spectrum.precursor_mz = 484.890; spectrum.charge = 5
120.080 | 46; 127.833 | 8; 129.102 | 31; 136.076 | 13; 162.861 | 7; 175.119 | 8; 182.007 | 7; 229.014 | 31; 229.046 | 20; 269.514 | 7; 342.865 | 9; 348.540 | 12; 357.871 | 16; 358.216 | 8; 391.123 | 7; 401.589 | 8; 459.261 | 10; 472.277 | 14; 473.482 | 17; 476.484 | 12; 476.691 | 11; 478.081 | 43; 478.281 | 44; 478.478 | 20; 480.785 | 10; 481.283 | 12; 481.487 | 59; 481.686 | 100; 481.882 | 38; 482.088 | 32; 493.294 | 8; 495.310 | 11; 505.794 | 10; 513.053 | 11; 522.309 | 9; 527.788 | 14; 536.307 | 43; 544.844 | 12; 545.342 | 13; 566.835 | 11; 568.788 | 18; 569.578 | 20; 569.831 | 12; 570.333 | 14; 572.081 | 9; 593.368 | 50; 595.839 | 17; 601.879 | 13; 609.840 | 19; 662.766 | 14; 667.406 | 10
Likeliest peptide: KSRSSRAGLQFPVGRVHRLLR
Match probability: 90%
Also possible: none
PTMs: none
Chemical formula: C105H182N40O26
Calculated monoisotopic mass: 2419.4149 Da
Bond coverage: 5 of 20
Neutral mass: 2419.414 Da
Fragment ions: 120.08: imm F, 175.12: y(1), 357.87: b(10)+++, 401.59: y(10)+++, 459.26: b(4), 472.28: b(9)++, 481.28: parent-H2O^5, 481.49: parent-NH3^5, 481.69: parent-NH3^5 13C, 493.29: y(12)+++, 495.31: y(8)-NH3++, 527.79: b(10)-NH3++, 536.31: b(10)++, 544.84: y(9)-NH3++, 545.34: y(9)-NH3++ 13C, 593.37: y(10)-NH3++, 601.88: y(10)++, 609.84: b(11)++

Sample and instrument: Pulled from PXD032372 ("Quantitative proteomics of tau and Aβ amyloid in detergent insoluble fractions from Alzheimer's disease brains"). The sample analysed here came from Homo sapiens. Sample conditions: material: frontal cortex; clinical group: Alzheimer's disease. Protease: Lys-N. Acquired on Orbitrap Eclipse with HCD.